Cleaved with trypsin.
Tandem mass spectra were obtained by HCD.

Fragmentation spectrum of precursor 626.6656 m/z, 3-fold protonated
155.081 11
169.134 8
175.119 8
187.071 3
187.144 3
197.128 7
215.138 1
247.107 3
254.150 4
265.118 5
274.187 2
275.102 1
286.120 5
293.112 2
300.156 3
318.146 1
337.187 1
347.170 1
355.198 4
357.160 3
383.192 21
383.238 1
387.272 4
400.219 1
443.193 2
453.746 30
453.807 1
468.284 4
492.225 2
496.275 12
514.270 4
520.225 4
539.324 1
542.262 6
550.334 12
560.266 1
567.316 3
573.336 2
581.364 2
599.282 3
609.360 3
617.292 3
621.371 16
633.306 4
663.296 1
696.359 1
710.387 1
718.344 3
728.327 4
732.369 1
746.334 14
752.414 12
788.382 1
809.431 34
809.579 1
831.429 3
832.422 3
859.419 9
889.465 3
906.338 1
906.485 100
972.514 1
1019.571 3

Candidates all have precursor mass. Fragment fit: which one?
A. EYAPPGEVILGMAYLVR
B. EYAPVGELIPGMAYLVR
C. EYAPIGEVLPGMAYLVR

EYAPVGELIPGMAYLVR, labeled B. The counts of b and y ions that match are 8 for A, 15 for B and 13 for C.

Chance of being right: 0.99
Fragment ions: 155.081 [internal PG], 169.134 [internal PV-CO], 175.119 [y1], 187.071 [internal GE], 197.128 [internal PV], 254.150 [internal PVG], 265.118 [a2], 274.187 [y2], 275.102 [b2-H2O], 286.120 [internal PGM], 293.112 [b2], 300.156 [internal GEL], 357.160 [internal PGMA], 383.192 [internal PVGE], 387.272 [y3], 443.193 [b4-H2O], 453.746 [y8++], 496.275 [internal PVGEL], 520.225 [internal PGMAY], 542.262 [b5-H2O], 550.334 [y4], 560.266 [b5], 599.282 [b6-H2O], 609.360 [internal PVGELI], 617.292 [b6], 621.371 [y5], 633.306 [internal PGMAYL], 718.344 [a7], 728.327 [b7-H2O], 746.334 [b7], 752.414 [y6], 809.431 [y7], 831.429 [a8], 859.419 [b8], 889.465 [y8-NH3], 906.485 [y8], 1019.571 [y9]